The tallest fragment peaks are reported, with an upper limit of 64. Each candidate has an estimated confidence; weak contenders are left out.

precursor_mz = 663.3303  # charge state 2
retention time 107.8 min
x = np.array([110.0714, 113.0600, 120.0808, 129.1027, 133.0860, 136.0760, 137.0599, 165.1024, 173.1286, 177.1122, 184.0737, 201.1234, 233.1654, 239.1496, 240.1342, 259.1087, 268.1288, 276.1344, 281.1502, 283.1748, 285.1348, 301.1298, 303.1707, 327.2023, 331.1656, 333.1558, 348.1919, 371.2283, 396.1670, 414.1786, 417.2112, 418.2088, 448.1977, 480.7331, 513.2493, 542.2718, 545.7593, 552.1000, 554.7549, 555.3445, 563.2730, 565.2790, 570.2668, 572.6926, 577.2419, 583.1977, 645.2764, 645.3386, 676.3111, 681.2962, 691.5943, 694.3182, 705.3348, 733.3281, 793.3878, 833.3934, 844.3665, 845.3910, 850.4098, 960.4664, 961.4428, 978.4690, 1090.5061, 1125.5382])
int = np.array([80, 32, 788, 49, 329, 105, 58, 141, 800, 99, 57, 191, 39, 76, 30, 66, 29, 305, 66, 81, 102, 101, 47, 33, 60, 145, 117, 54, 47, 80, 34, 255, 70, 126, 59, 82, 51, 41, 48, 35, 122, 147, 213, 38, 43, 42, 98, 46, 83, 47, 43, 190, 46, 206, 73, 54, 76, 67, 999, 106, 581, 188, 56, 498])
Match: SLFQGVEFHYV [high, 99%]
Modified residues: none; Calculated monoisotopic mass: 1324.6452 Da; Mass error: +0.6 ppm; Matched intensity: 72%; Bonds covered: 8 of 10; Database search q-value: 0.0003; Organism: Homo sapiens; Measured neutral mass: 1324.646 Da
Marked peaks: y7+ (850.4098), a2+ (173.1286), imm. F (120.0808), y8-NH3+ (961.4428), y9+ (1125.5382), FQ internal (276.1344), y3+ (418.2088), b2+ (201.1234), y5+ (694.3182), y8+ (978.4690), y4+ (565.2790), FQG internal (333.1558), y8-H2O++ (480.7331), y9++ (563.2730), b3+ (348.1919), y8-H2O+ (960.4664), imm. Y (136.0760), FH internal (285.1348), HY internal (301.1298), y5-H2O+ (676.3111), imm. H (110.0714), EFH internal (414.1786), y6+ (793.3878), FHY internal (448.1977), y2+ (281.1502), VEFH internal (513.2493), y9-NH3++ (554.7549), EFH-H2O internal (396.1670), EFHY internal (577.2419)

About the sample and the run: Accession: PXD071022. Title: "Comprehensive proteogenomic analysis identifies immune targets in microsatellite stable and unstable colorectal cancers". This one is from Homo sapiens. Sample conditions: material: primary tumor tissue (rectum); clinical group: rectum adenocarcinoma; extract: HLA class I peptides (W6/32 immunoprecipitation). Which protease was used? None; the peptides were measured undigested. The instrument in this experiment was Orbitrap Ascend.